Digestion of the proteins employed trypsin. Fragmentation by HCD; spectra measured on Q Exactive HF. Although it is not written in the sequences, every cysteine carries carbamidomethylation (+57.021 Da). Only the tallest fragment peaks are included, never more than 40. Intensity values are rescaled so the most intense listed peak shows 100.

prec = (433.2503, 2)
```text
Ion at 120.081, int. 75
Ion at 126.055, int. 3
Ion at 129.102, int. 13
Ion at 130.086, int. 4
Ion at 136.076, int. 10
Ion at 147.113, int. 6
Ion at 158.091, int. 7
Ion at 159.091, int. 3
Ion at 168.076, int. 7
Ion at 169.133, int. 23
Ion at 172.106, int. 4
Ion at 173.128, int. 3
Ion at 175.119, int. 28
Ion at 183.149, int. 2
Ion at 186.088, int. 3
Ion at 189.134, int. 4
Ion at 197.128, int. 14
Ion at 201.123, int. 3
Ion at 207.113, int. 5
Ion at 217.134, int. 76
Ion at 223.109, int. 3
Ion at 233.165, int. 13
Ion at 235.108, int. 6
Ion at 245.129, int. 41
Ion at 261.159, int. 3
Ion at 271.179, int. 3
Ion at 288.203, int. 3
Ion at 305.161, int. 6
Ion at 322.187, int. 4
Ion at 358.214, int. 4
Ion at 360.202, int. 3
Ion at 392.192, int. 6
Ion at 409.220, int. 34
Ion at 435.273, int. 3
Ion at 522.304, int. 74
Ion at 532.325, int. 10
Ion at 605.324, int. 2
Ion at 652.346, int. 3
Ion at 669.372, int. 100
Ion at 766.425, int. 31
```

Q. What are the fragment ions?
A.
175.119 → y1 +R
322.187 → y2 +F
409.220 → y3 +S
522.304 → y4 +I
669.372 → y5 +F
766.425 → y6 +P
197.128 → b2 +VP
158.091 → y1-NH3
305.161 → y2-NH3
392.192 → y3-NH3
652.346 → y5-NH3
169.133 → a2
173.128 → internal IS-CO
201.123 → internal IS
207.113 → internal SF-CO
217.134 → internal PF-CO
233.165 → internal FI-CO
235.108 → internal SF
245.129 → internal PF
261.159 → internal FI
358.214 → internal PFI
120.081 → immonium F

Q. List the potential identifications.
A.
* VPFISFR [secure]

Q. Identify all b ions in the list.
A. b2.

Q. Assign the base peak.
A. m/z 669.372 is y5: the last 5 residues (FISFR), charge 1+.

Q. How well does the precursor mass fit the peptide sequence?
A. With a calculated m/z of 433.2502, the error comes to +0.3 ppm.